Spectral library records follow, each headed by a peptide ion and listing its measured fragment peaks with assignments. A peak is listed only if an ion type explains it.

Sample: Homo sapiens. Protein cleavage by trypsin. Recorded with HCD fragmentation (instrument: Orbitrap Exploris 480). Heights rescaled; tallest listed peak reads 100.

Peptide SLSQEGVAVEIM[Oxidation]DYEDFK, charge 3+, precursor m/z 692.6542
"120.08","19"[imm(F)]  "129.10","23"[y(1)-H2O]  "136.08","16"[imm(Y)]  "147.11","20"[y(1)]  "173.13","100"[a(2)]
"201.12","34"[b(2)]  "216.10","25"[SQ internal]  "228.13","10"[GVA internal]  "229.12","10"[VE internal]  "263.07","10"[M[Oxidation]D internal]
"294.18","43"[y(2)]  "300.16","7"[AVE internal]  "345.14","8"[SQE internal]  "357.18","5"[EGVA internal]  "402.16","8"[SQEG internal]
"408.14","8"[DYE internal]  "409.21","17"[y(3)]  "426.13","6"[M[Oxidation]DY internal]  "482.19","7"[y(7)++]  "523.17","6"[DYED internal]
"538.25","18"[y(4)]  "538.74","8"[y(8)++]  "584.27","7"[b(6)-H2O]  "602.28","6"[b(6)]  "683.34","14"[b(7)-H2O]
"701.31","29"[y(5)]  "754.37","14"[b(8)-H2O]  "772.38","17"[b(8)]  "816.34","51"[y(6)]  "853.44","3"[b(9)-H2O]
"899.38","28"[y(7)-CH4SO]  "945.36","4"[y(7)-H2O]  "963.38","55"[y(7)]  "982.49","5"[b(10)-H2O]  "1000.49","5"[b(10)]
"1012.46","16"[y(8)-CH4SO]  "1076.46","21"[y(8)]  "1141.50","16"[y(9)-CH4SO]  "1187.50","9"[y(9)-H2O]  "1205.51","20"[y(9)]
"1240.57","5"[y(10)-CH4SO]  "1304.57","7"[y(10)]  "1311.61","7"[y(11)-CH4SO]
Match confidence: secure

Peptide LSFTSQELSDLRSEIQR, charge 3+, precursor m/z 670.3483
"120.08","79"[imm(F)]  "173.13","17"[a(2)]  "175.12","16"[y(1)]  "201.12","16"[b(2)]  "207.11","9"[SF-CO internal]
"216.10","4"[SQ internal]  "221.13","12"[FT-CO internal]  "235.11","5"[SF internal]  "249.12","7"[FT internal]  "318.15","4"[SFT-H2O internal]
"330.18","10"[b(3)-H2O]  "336.15","4"[SFT internal]  "416.26","6"[y(3)]  "451.26","65"[y(7)++]  "552.29","10"[y(9)++]
"608.84","21"[y(10)++]  "673.36","30"[y(11)++]  "728.88","6"[y(12)-NH3++]  "737.39","23"[y(12)++]  "780.90","100"[y(13)++]
"822.42","7"[y(14)-H2O++]  "822.92","9"[y(14)-NH3++]  "831.43","83"[y(14)++]  "904.96","50"[y(15)++]  "948.48","54"[y(16)++]
"1086.55","4"[y(9)-NH3]
Match confidence: secure

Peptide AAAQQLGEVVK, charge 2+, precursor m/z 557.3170
"147.11","100"[y(1)]  "214.12","20"[b(3)]  "470.23","13"[b(5)]  "531.31","35"[y(5)]  "644.40","43"[y(6)]
"755.43","33"[y(7)-NH3]  "772.46","39"[y(7)]  "883.49","30"[y(8)-NH3]  "900.52","14"[y(8)]  "971.55","15"[y(9)]
Match confidence: secure

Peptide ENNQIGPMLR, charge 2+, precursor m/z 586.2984
"175.12","13"[y(1)]  "226.08","15"[b(2)-H2O]  "243.11","7"[NQ internal]  "244.09","8"[b(2)]  "288.20","4"[y(2)]
"340.13","12"[b(3)-H2O]  "341.11","5"[b(3)-NH3]  "357.15","11"[NNQ internal]  "358.13","5"[b(3)]  "468.18","10"[b(4)-H2O]
"469.16","2"[b(4)-NH3]  "486.19","4"[b(4)]  "516.30","19"[y(4)]  "556.29","5"[y(5)-NH3]  "573.32","100"[y(5)]
"669.37","1"[y(6)-NH3]  "686.40","41"[y(6)]  "797.44","4"[y(7)-NH3]  "814.46","12"[y(7)]  "911.48","2"[y(8)-NH3]
"928.50","11"[y(8)]  "1025.52","1"[y(9)-NH3]
Match confidence: secure

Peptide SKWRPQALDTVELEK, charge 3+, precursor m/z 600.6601
"129.10","100"[y(1)-H2O]  "130.09","12"[y(1)-NH3]  "147.11","17"[y(1)]  "159.09","5"[imm(W)]  "216.13","11"[b(2)]
"229.12","4"[LD internal]  "243.13","4"[EL internal]  "258.14","10"[y(2)-H2O]  "276.16","9"[y(2)]  "330.17","2"[LDT internal]
"343.19","4"[WR internal]  "389.24","10"[y(3)]  "402.21","2"[b(3)]  "427.74","5"[b(7)++]  "445.19","3"[DTVE internal]
"500.27","3"[y(4)-H2O]  "518.28","6"[y(4)]  "583.31","3"[b(10)-H2O++]  "592.31","4"[b(10)++]  "617.35","3"[y(5)]
"699.88","5"[y(12)++]  "718.40","7"[y(6)]  "784.42","5"[y(13)-NH3++]  "792.92","47"[y(13)++]  "833.43","11"[y(7)]
"854.46","5"[b(7)]  "929.49","2"[y(8)-NH3]  "946.51","3"[y(8)]  "1017.55","2"[y(9)]  "1082.57","2"[b(9)]
"1183.62","1"[b(10)]  "1242.66","3"[y(11)]  "1282.70","1"[b(11)]  "1411.74","2"[b(12)]
Match confidence: secure

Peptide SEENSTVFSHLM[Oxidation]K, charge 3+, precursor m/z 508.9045
"120.08","39"[imm(F)]  "129.10","86"[y(1)-H2O]  "189.09","100"[a(2)]  "217.08","51"[b(2)]  "544.29","13"[y(4)]
"567.33","7"[y(5)-CH4SO]  "631.32","20"[y(5)]  "714.39","27"[y(6)-CH4SO]  "778.39","33"[y(6)]  "813.47","12"[y(7)-CH4SO]
"877.47","13"[y(7)]  "914.52","5"[y(8)-CH4SO]  "915.51","5"[y(8)-CH4SO isotope]  "978.51","6"[y(8)]  "1001.54","5"[y(9)-CH4SO]
"1002.55","6"[y(9)-CH4SO isotope]  "1065.55","8"[y(9)]
Match confidence: secure